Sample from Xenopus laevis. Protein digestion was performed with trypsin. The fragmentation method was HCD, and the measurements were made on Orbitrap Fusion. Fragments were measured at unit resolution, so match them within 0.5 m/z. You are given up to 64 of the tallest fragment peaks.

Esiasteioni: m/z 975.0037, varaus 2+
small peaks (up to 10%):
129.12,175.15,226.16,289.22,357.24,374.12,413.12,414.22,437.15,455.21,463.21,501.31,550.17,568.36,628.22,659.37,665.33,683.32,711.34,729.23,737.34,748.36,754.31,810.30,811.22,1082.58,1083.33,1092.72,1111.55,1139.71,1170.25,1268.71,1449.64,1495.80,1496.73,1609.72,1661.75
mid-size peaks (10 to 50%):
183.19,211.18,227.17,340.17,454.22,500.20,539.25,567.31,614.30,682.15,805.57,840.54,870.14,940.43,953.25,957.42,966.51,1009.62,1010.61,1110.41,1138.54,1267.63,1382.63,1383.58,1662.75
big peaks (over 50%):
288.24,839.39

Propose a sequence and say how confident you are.
PLENLDEEGLPKNPDLR
Probability correct: 99%

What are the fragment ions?
175.15 = y1+, 288.24 = y2+, 500.20 = y4+, 614.30 = y5+, 839.39 = y7+, 1009.62 = y9+, 1138.54 = y10+, 1267.63 = y11+, 1382.63 = y12+, 1495.80 = y13+, 748.36 = y13++, 1609.72 = y14+, 805.57 = y14++, 870.14 = y15++, 211.18 = b2+, 340.17 = b3+, 454.22 = b4+, 567.31 = b5+, 940.43 = b8+, 1110.41 = b10+, 1449.64 = b13+, 1661.75 = b15+, 437.15 = b4-NH3+, 550.17 = b5-NH3+, 665.33 = b6-NH3+, 183.19 = a2+, 539.25 = a5+, 501.31 = y4+ 13C, 840.54 = y7+ 13C, 1010.61 = y9+ 13C, 1111.55 = b10+ 13C, 1139.71 = y10+ 13C, 1268.71 = y11+ 13C, 1383.58 = y12+ 13C, 1496.73 = y13+ 13C

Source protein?
26S proteasome non-ATPase regulatory subunit 6 (psmd6.S, Q5XGT1), residues 2 to 18 (shared; other genes: 1).

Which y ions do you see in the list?
y1, y2, y4, y5, y7, y9, y10, y11, y12, y13, y14 and y15.

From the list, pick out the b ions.
b2, b3, b4, b5, b8, b10, b13 and b15.